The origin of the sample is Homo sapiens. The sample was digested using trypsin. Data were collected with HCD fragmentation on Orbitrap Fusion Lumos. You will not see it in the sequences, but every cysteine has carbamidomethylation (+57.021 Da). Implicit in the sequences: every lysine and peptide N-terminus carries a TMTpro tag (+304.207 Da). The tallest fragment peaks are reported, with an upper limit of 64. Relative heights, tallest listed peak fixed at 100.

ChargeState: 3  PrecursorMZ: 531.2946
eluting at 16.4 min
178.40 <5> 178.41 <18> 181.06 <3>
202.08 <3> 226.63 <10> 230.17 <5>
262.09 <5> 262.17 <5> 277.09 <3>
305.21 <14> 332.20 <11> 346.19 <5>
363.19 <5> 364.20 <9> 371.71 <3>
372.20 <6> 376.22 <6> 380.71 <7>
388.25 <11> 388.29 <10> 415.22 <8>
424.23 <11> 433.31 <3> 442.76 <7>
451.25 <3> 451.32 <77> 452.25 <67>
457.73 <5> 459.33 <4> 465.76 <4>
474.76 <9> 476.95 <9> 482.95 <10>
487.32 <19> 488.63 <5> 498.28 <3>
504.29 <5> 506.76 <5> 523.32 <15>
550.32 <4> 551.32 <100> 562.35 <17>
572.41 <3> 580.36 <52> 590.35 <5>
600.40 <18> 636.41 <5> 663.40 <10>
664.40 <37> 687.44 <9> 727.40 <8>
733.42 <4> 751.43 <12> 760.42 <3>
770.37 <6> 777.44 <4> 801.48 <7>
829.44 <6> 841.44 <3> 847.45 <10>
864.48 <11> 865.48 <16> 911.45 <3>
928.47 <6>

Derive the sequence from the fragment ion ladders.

In neutral form, the 3+ precursor at m/z 531.2946 has a mass of 1590.862 Da.

From the C-terminus, the y series, with water plus one proton (19.018) as its origin:
y1 451.32: +432.30 = K(+304.21)
y2 580.36: +129.04 = E
y3 727.40: +147.04 = M(+15.99)
y4 841.44: +114.04 = N
y5 928.47: +87.03 = S
Gap from the last y ion to MH+: 663.40 = an unread stretch

b ions, from the N-terminus, starting at a proton (1.007):
b1 452.25: +451.24 = M(+15.99) with the terminal +304.21
b2 551.32: +99.07 = V
b3 664.40: +113.08 = L/I
b4 751.43: +87.03 = S
b5 865.48: +114.05 = N
From: last b ion; to: whole peptide (MH+ - H2O); difference: 708.38 = an unread stretch

Record: peptide M(ox)VLSNM(ox)EK, matched; mass 1590.861 Da, calculated. Telling L from I takes more than these masses.

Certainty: near certain
Fragment annotation: int. SN = 202.08; int. NM(ox) = 262.09; int. M(ox)E = 277.09; cleaved tag = 305.21; y3-64^2+ = 332.20; y3^2+ = 364.20; y1-18 = 433.31; y1 = 451.32; b1 = 452.25; b2-64 = 487.32; a2 = 523.32; b2 = 551.32; y2-18 = 562.35; y2 = 580.36; b3-64 = 600.40; a3 = 636.41; y3-64 = 663.40; b3 = 664.40; b4-64 = 687.44; y3 = 727.40; b4-18 = 733.42; b4 = 751.43; y4-64 = 777.44; b5-64 = 801.48; y4 = 841.44; y5-64 = 864.48; b5 = 865.48; y5-17 = 911.45; y5 = 928.47